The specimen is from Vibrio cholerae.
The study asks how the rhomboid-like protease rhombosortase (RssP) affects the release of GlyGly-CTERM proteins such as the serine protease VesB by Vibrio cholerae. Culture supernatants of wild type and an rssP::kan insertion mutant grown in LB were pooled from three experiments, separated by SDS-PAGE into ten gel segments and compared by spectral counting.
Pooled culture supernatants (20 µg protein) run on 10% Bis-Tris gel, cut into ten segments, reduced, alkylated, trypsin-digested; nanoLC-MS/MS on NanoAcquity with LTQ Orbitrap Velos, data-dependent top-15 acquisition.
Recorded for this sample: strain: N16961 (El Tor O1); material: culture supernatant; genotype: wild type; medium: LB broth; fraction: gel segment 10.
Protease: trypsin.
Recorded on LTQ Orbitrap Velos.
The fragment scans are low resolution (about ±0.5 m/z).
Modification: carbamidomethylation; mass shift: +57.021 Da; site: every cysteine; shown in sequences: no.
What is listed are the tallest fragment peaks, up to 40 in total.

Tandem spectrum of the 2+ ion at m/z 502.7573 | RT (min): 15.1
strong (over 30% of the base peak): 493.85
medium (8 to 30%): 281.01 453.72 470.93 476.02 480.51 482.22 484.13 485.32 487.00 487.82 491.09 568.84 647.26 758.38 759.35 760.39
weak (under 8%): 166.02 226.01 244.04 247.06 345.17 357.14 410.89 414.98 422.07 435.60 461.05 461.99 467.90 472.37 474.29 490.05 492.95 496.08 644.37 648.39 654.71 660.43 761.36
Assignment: VM[Oxidation]NGLETPK
Conf.: almost certain, 99%
Elemental formula: C42H73N11O15S
Calculated monoisotopic mass: 1003.5008 Da
Matched intensity: 38%
Neutral mass: 1003.500 Da
Order not fixed by the main ion series: G4-L5, P8-K9
Ions assigned:
m/z 244.04: y(2)
m/z 345.17: y(3)
m/z 474.29: y(4)
m/z 644.37: y(6)
m/z 758.38: y(7)
m/z 453.72: y(8)++
m/z 247.06: b(2)
m/z 660.43: b(6)
m/z 493.85: precursor-H2O++
m/z 759.35: y(7) isotope